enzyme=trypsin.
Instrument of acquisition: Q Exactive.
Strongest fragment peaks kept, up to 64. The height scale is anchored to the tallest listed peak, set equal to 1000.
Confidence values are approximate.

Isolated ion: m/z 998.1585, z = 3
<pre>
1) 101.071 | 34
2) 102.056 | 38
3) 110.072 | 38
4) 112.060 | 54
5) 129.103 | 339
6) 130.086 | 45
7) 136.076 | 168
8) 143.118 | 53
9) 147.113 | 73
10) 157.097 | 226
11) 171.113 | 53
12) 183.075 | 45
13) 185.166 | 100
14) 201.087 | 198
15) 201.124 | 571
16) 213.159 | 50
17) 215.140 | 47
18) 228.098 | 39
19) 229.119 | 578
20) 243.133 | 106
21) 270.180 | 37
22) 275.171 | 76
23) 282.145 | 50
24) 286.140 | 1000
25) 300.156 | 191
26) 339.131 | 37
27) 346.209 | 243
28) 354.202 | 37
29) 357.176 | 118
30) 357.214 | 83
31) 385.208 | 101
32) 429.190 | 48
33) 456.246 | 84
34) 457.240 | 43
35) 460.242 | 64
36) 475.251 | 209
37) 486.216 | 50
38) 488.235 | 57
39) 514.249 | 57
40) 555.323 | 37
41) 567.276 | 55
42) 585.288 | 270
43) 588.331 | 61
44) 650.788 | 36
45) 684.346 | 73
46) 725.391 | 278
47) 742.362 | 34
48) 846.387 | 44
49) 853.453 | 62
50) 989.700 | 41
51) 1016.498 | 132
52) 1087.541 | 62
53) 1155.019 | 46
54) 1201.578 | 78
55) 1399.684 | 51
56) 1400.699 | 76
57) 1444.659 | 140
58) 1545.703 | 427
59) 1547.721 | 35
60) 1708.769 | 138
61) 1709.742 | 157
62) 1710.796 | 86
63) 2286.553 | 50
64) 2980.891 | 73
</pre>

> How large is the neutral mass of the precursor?
Mass (neutral) 2991.454 Da, computed as (m/z − 1.00728) × 3.

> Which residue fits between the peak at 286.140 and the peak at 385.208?
With a residue mass of 99.068, valine (V) matches the gap of 99.068.

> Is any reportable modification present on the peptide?
No, none to report.

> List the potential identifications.
DLGVEAVIESTGIYTNENAYQHIEAGAK, 0.99

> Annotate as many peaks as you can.
101.07 (Imm-Q), 102.06 (Imm-E), 110.07 (Imm-H), 129.10 (y1-H2O), 130.09 (y1-NH3), 136.08 (Imm-Y), 143.12 (int LG-CO), 147.11 (y1), 157.10 (int GV), 171.11 (int LG), 183.08 (int EA-H2O), 185.17 (int VI-CO), 201.09 (int EA), 201.12 (a2), 213.16 (int VI), 215.14 (int IE-CO), 229.12 (b2), 243.13 (int IE), 270.18 (int LGV), 275.17 (y3), 282.15 (int VEA-H2O), 286.14 (b3), 300.16 (int VEA), 346.21 (y4), 354.20 (y7-H2O^2+), 357.18 (int GVEA), 357.21 (a4), 385.21 (b4), 429.19 (int YQH), 457.24 (y5-H2O), 475.25 (y5), 514.25 (b5), 567.28 (b6-H2O), 585.29 (b6), 588.33 (y6), 684.35 (b7), 725.39 (y7), 846.39 (y15-NH3^2+), 853.45 (y8), 1016.50 (y9), 1087.54 (y10), 1201.58 (y11), 1444.66 (y13), 1545.70 (y14), 1708.77 (y15)

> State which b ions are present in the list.
b2, b3, b4, b5, b6 and b7.

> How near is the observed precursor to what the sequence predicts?
Error in ppm: +2.5 (calculated m/z 998.1560).

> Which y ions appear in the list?
y1, y3, y4, y5, y6, y7, y8, y9, y10, y11, y13, y14 and y15.